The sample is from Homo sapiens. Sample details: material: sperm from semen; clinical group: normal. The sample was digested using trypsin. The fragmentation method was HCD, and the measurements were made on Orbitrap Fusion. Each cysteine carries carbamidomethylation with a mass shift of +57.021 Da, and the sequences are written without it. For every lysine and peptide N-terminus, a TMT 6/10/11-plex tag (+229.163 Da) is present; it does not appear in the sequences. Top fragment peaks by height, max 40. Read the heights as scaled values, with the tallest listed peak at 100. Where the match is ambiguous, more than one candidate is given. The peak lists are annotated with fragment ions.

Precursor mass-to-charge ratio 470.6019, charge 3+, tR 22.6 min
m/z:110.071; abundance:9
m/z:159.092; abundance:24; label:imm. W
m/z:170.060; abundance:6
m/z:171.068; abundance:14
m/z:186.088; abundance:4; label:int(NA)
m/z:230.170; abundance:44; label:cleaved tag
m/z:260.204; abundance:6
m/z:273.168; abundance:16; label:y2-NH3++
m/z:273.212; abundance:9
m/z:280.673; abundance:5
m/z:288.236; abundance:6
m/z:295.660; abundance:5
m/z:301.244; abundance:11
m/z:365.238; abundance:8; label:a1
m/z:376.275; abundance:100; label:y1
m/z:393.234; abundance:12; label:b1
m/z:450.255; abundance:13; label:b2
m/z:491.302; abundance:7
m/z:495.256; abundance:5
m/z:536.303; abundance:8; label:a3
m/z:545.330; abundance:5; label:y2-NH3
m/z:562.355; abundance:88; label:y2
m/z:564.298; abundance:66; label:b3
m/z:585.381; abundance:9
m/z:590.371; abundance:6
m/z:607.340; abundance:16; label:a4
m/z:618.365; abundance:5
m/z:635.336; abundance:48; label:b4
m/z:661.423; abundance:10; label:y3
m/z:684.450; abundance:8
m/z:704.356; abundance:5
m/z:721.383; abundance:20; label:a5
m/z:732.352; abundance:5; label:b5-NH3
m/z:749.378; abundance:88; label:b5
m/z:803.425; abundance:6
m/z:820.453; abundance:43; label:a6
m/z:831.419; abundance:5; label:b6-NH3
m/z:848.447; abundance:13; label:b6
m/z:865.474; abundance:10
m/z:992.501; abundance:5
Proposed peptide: YGNANVWK
Posterior probability: 0.99
Also possible: nothing close
Modifications: only the fixed ones; Calculated mass: 1408.7869 Da; Matched intensity: 82%; Neutral mass: 1408.784 Da